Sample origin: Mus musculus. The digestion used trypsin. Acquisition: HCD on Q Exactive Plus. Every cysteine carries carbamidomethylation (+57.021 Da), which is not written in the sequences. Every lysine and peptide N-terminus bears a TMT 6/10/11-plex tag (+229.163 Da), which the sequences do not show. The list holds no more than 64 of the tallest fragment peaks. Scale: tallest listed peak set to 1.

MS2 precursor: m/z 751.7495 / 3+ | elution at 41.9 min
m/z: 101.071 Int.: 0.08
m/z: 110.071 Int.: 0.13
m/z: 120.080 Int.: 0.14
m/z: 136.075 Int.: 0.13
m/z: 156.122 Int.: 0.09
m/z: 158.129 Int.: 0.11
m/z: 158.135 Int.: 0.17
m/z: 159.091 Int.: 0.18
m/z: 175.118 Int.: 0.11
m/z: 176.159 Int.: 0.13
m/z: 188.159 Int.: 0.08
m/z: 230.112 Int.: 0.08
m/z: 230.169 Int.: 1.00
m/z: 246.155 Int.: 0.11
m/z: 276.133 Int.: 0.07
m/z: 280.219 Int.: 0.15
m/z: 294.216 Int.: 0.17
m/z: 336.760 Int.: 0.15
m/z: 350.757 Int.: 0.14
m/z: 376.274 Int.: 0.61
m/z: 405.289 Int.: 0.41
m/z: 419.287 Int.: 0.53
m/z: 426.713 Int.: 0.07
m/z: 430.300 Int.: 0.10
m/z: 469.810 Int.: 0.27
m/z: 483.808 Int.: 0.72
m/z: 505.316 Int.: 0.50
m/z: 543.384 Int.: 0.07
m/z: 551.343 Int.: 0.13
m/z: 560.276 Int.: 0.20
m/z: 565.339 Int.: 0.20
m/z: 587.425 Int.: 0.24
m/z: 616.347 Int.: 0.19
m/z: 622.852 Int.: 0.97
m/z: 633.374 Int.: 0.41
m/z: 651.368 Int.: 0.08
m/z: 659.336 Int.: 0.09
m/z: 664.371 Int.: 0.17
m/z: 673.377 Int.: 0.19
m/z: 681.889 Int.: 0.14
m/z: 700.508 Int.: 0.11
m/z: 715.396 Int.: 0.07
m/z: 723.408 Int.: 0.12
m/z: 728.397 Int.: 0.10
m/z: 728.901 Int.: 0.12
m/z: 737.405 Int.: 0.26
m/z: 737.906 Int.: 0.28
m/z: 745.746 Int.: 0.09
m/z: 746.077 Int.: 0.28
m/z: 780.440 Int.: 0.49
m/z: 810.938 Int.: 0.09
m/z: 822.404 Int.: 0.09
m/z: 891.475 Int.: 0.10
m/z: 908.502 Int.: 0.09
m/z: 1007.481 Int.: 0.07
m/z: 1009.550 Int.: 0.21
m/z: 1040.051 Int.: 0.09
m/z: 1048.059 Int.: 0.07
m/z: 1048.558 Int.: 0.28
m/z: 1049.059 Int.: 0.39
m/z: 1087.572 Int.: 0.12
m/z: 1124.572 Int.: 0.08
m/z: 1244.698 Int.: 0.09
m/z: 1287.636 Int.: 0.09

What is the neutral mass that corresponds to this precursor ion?
Evaluating 3 × (m/z − 1.00728) gives 2252.227 Da.

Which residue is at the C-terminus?
K = lysine.

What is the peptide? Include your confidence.
1) KLHEYN(+0.98)TQFQEK (prob. 99%)

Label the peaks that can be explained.
101.07 Q immonium, 110.07 H immonium, 120.08 F immonium, 136.08 Y immonium, 230.11 internal-TQ, 230.17 whole tag, 276.13 internal-QF, 294.22 b1++, 350.76 b2++, 376.27 y1, 419.29 b3++, 483.81 b4++, 505.32 y2, 565.34 b5++, 587.43 b1, 616.35 y3-NH3, 622.85 b6++, 633.37 y3, 664.37 b7-H2O++, 673.38 b7++, 700.51 b2, 728.40 b8-H2O++, 728.90 b8-H2O++ iso1, 737.41 b8++, 737.91 b8++ iso1, 745.75 prec-H2O+++, 746.08 prec-NH3+++, 780.44 y4, 810.94 b9++, 891.48 y5-NH3, 908.50 y5, 1009.55 y6, 1124.57 y7, 1244.70 b6, 1287.64 y8

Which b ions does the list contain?
b1, b2, b3, b4, b5, b6, b7, b8 and b9.

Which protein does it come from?
Phosphatidylinositol 3-kinase regulatory subunit alpha (Pik3r1, P26450), residues 448 to 459.

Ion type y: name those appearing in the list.
y1, y2, y3, y4, y5, y6, y7 and y8.

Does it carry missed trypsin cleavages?
missed=1; after K1.